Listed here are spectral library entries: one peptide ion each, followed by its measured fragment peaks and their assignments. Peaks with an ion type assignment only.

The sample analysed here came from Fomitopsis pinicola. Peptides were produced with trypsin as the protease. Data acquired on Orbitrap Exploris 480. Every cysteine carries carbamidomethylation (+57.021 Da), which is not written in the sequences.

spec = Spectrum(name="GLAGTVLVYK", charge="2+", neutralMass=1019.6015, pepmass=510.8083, peak_list={143.118: (100, "a2"), 171.113: (34, "b2"), 850.501: (24, "y8"), 129.102: (17, "y1-18"), 779.465: (14, "y7"), 147.113: (12, "y1"), 310.177: (12, "y2"), 522.330: (11, "y4"), 136.076: (9, "Y immonium"), 201.123: (9, "int TV")})
Est. probability: 0.99

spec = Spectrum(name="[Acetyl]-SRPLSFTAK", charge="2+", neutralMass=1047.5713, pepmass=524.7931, peak_list={129.102: (100, "y1-18"), 147.113: (83, "y1"), 120.081: (70, "F immonium"), 130.086: (63, "y1-17"), 730.389: (59, "b6"), 831.435: (55, "b7"), 218.151: (46, "y2"), 583.324: (41, "b5"), 803.445: (40, "a7"), 902.480: (30, "b8"), 702.395: (30, "a6"), 286.152: (28, "b2"), 813.430: (26, "b7-18"), 319.198: (20, "y3"), 565.309: (17, "b5-18"), 407.215: (15, "b7-18^2"), 200.140: (15, "y2-18"), 516.293: (13, "p-18^2 isotope"), 382.220: (13, "y7^2"), 496.286: (12, "b4"), 515.789: (12, "p-18^2"), 535.293: (10, "y5-18"), 201.124: (10, "y2-17"), 763.443: (9, "y7")})
Est. probability: 0.85
Alternatives: [Acetyl]-SRPISFTAK 0.15